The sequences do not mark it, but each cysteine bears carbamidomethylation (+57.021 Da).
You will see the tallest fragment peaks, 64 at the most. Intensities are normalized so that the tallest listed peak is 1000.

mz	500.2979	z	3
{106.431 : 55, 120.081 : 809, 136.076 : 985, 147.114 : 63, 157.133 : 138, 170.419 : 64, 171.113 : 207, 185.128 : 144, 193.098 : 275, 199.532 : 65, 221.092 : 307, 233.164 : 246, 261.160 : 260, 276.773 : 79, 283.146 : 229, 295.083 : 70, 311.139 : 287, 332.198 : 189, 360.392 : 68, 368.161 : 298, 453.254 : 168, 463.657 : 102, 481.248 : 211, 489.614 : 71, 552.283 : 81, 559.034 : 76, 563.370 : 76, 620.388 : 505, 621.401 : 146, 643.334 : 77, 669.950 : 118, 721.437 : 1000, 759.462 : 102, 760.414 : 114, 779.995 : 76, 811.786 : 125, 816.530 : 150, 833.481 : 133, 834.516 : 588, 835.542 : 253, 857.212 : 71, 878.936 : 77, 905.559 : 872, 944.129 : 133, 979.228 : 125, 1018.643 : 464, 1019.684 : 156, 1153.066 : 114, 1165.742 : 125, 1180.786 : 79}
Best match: LGYFLALTGFRLK
How sure: 99%
Modifications: none
Matched intensity: 74%
Protein match: 3-hydroxyisobutyryl-CoA hydrolase, mitochondrial (HIBCH, Q6NVY1)
Protein's organism: Homo sapiens
Precursor neutral mass: 1497.872 Da
Peak identities:
{106.431 : 55 n/a, 120.081 : 809 imm(F), 136.076 : 985 imm(Y), 147.114 : 63 y1, 157.133 : 138 int(LA-CO), 170.419 : 64 n/a, 171.113 : 207 b2, 185.128 : 144 int(LA), 193.098 : 275 int(GY-CO), 199.532 : 65 n/a, 221.092 : 307 int(GY), 233.164 : 246 int(FL-CO), 261.160 : 260 int(FL), 276.773 : 79 n/a, 283.146 : 229 int(YF-CO), 295.083 : 70 n/a, 311.139 : 287 int(YF), 332.198 : 189 int(FLA), 360.392 : 68 n/a, 368.161 : 298 int(GYF), 453.254 : 168 a4, 463.657 : 102 n/a, 481.248 : 211 b4, 489.614 : 71 n/a, 552.283 : 81 n/a, 559.034 : 76 n/a, 563.370 : 76 y4, 620.388 : 505 y5, 621.401 : 146 n/a, 643.334 : 77 n/a, 669.950 : 118 n/a, 721.437 : 1000 y6, 759.462 : 102 n/a, 760.414 : 114 n/a, 779.995 : 76 n/a, 811.786 : 125 n/a, 816.530 : 150 n/a, 833.481 : 133 n/a, 834.516 : 588 y7, 835.542 : 253 n/a, 857.212 : 71 n/a, 878.936 : 77 n/a, 905.559 : 872 y8, 944.129 : 133 n/a, 979.228 : 125 n/a, 1018.643 : 464 y9, 1019.684 : 156 n/a, 1153.066 : 114 n/a, 1165.742 : 125 n/a, 1180.786 : 79 n/a}

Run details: The sample derives from Homo sapiens. The peptides result from digestion with trypsin. Fragmentation technique: HCD.